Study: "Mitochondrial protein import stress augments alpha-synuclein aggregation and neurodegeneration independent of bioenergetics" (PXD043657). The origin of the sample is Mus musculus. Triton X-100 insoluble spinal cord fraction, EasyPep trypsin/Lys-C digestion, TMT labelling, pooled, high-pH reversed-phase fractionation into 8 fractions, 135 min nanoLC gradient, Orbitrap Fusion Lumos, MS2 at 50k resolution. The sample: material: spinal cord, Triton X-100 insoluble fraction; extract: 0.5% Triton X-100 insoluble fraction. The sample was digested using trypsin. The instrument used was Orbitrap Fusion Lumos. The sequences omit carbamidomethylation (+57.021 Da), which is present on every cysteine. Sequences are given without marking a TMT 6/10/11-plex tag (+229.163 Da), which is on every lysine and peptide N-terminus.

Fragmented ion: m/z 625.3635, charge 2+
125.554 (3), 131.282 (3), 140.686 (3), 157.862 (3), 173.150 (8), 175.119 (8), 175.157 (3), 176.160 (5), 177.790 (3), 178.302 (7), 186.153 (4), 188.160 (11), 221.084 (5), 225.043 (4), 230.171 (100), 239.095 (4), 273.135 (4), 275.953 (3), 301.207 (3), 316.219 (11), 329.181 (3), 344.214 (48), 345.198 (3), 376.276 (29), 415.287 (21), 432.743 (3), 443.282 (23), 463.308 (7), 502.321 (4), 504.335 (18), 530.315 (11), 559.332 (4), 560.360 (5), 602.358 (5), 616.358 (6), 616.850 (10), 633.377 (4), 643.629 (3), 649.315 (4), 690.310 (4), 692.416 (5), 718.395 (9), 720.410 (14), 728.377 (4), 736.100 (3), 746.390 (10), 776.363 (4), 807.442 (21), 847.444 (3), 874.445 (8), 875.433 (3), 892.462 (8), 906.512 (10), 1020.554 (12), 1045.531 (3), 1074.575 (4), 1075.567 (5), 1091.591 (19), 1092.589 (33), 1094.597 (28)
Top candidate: NVSSEQK (almost certain, 99%)
Modifications: only the fixed ones; Molecular formula: C47[13C]8H94N12[15N]2O18; Error: +3.6 ppm; Matched intensity: 59%; Bonds covered: 6 of 6; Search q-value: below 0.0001; Protein match: MAP/microtubule affinity-regulating kinase 3 (Mark3, Q03141); Protein positions: 641-647; Protein's organism: Mus musculus; Order taken from the database: none
Labelled peaks:
125.554 3 ?
131.282 3 ?
140.686 3 ?
157.862 3 ?
173.150 8 ?
175.119 8 ?
175.157 3 ?
176.160 5 ?
177.790 3 ?
178.302 7 ?
186.153 4 ?
188.160 11 ?
221.084 5 ?
225.043 4 ?
230.171 100 cleaved tag
239.095 4 ?
273.135 4 ?
275.953 3 ?
301.207 3 ?
316.219 11 a(1)
329.181 3 ?
344.214 48 b(1)
345.198 3 ?
376.276 29 y(1)
415.287 21 a(2)
432.743 3 ?
443.282 23 b(2)
463.308 7 ?
502.321 4 a(3)
504.335 18 y(2)
530.315 11 b(3)
559.332 4 ?
560.360 5 ?
602.358 5 ?
616.358 6 precursor-H2O++
616.850 10 precursor-NH3++
633.377 4 y(3)
643.629 3 ?
649.315 4 ?
690.310 4 ?
692.416 5 ?
718.395 9 a(5)
720.410 14 y(4)
728.377 4 b(5)-H2O
736.100 3 ?
746.390 10 b(5)
776.363 4 ?
807.442 21 y(5)
847.444 3 ?
874.445 8 b(6)
875.433 3 ?
892.462 8 ?
906.512 10 y(6)
1020.554 12 ?
1045.531 3 ?
1074.575 4 ?
1075.567 5 ?
1091.591 19 ?
1092.589 33 ?
1094.597 28 ?